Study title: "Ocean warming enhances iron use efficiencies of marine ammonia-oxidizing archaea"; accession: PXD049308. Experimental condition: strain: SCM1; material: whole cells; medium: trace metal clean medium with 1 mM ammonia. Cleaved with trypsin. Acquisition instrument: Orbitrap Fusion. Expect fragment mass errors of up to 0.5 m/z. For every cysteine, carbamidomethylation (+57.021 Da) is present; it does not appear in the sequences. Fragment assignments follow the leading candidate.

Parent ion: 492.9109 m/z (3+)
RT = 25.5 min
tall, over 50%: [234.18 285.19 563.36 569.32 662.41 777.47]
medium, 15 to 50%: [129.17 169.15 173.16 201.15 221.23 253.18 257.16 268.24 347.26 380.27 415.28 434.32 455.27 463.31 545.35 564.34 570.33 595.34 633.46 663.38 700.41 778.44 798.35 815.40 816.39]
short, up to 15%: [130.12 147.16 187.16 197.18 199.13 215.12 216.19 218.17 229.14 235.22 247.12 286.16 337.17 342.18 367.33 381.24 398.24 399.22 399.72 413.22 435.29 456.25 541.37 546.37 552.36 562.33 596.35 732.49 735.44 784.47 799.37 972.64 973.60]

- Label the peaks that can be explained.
  m/z 129.17: y(1)-H2O
m/z 147.16: y(1)
m/z 216.19: y(2)-H2O
m/z 234.18: y(2)
m/z 257.16: a(2)
m/z 285.19: b(2)
m/z 347.26: y(3)
m/z 380.27: b(3)-H2O or y(7)-H2O 2+
m/z 398.24: b(3)
m/z 434.32: y(4)
m/z 435.29: y(4) isotope
m/z 455.27: b(4)
m/z 541.37: a(5)
m/z 545.35: y(5)-H2O
m/z 546.37: y(5)-H2O isotope
m/z 563.36: y(5)
m/z 564.34: y(5) isotope
m/z 569.32: b(5)
m/z 570.33: b(5) isotope
m/z 662.41: y(6)
m/z 663.38: y(6) isotope
m/z 700.41: b(6)
m/z 777.47: y(7)
m/z 778.44: y(7) isotope
m/z 815.40: b(7)
m/z 816.39: b(7) isotope

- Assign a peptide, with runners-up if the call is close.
  HFLGNMDVESISK 0.99